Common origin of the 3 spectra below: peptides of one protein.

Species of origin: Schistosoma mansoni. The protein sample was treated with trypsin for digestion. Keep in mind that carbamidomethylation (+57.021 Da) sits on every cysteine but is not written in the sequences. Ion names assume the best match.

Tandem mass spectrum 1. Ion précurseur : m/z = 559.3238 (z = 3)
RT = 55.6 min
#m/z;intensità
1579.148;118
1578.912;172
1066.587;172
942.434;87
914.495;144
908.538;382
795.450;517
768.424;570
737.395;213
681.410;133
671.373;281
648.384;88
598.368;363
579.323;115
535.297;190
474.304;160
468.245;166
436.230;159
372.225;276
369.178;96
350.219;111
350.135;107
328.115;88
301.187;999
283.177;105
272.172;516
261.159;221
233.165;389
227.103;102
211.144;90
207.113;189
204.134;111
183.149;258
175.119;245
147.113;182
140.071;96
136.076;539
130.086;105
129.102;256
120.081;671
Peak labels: y1 = 147.113, y2 = 204.134, y3 = 301.187, y4 = 372.225, y7 = 671.373, y8 = 768.424, y11 = 1066.587, b2 = 261.159, b6 = 681.410, b7 = 795.450, b8 = 908.538, y1-H2O = 129.102, y1-NH3 = 130.086, y3-H2O = 283.177, a2 = 233.165, LP-CO internal = 183.149, LP internal = 211.144, VIH internal = 350.219, IHAN internal = 436.230, PIGEA internal = 468.245, Imm-F = 120.081
Candidates, best first:
#1 LFVIHANLPIGEAPGK: 0.99

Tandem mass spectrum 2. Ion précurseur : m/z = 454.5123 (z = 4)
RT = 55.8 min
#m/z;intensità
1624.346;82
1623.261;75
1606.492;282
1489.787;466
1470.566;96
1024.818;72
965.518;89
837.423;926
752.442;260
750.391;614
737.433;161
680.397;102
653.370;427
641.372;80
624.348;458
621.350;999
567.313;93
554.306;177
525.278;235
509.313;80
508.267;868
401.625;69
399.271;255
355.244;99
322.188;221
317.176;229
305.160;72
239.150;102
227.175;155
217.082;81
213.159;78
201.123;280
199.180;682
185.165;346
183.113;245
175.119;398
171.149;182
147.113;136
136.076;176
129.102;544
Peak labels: y1 = 175.119, y2 = 322.188, y3 = 508.267, y4 = 621.350, y5 = 750.391, y6 = 837.423, y7 = 965.518, y12 = 1489.787, b2 = 227.175, y2-NH3 = 305.160, a2 = 199.180, LV-CO internal = 185.165, LV internal = 213.159, SE internal = 217.082, VVR internal = 355.244
Candidates, best first:
#1 LLVVRPGDKSELWFR: 0.99

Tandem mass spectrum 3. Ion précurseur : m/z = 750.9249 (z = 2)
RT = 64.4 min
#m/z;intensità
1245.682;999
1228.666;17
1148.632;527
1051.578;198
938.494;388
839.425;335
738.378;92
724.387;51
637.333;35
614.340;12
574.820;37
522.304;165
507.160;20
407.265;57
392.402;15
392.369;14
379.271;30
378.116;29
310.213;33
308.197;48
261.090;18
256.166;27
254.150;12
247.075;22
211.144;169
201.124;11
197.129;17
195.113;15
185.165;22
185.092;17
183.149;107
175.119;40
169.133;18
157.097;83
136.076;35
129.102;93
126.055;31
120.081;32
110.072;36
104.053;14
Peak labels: y1 = 175.119, y4 = 522.304, y5 = 637.333, y6 = 738.378, y7 = 839.425, y8 = 938.494, y9 = 1051.578, y10 = 1148.632, y10++ = 574.820, y11 = 1245.682, b2 = 157.097, b3 = 256.166, y11-NH3 = 1228.666, y11-H2O++ = 614.340, a2 = 129.102, VP-CO internal = 169.133, PL-CO internal = 183.149, PP internal = 195.113, VP internal = 197.129, VT internal = 201.124, PL internal = 211.144, PPL internal = 308.197, PLV internal = 310.213, VPPL internal = 407.265, Imm-F = 120.081
Candidates, best first:
#1 GVVPPLVTTDFISR: 0.99

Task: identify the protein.
Sec24-related C, d (G4VKC5).

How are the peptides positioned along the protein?
GVVPPLVTTDFISR (201-214), LFVIHANLPIGEAPGK (515-530), LLVVRPGDKSELWFR (935-949).

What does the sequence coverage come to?
5% of the sequence (45 out of 980 residues).